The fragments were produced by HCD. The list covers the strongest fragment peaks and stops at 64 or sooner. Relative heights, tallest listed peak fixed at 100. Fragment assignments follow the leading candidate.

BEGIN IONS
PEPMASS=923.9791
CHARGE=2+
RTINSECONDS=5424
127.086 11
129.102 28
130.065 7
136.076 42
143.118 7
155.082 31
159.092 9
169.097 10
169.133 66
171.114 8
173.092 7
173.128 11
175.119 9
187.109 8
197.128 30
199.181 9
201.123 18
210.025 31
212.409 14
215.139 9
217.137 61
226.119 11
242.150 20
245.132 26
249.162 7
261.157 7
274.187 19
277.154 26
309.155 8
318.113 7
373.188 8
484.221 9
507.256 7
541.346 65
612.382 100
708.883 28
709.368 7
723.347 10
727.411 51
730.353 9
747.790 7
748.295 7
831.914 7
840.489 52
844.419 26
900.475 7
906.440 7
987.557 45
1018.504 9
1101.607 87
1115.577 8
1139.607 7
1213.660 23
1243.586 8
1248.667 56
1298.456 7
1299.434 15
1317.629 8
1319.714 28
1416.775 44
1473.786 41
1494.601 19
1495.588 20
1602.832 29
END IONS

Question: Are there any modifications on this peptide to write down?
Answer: No modification to report.

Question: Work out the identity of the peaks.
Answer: [(274.187, "y2 +RV"), (541.346, "y5 +PAV"), (612.382, "y6 +A"), (727.411, "y7 +D"), (840.489, "y8 +L"), (987.557, "y9 +F"), (1101.607, "y10 +N"), (1248.667, "y11 +F"), (1319.714, "y12 +A"), (1416.775, "y13 +P"), (708.883, "y13++"), (1473.786, "y14 +G"), (1602.832, "y15 +E"), (245.132, "b2 +IM"), (217.137, "a2"), (127.086, "GP-CO internal"), (143.118, "AV-CO internal"), (155.082, "GP internal"), (169.097, "PA internal"), (171.114, "AV internal"), (226.119, "GPA internal"), (261.157, "FL internal"), (318.113, "MEG internal"), (373.188, "GPAF internal")]

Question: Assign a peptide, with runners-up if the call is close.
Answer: IMEGPAFNFLDAPAVRV
Reliability: 0.99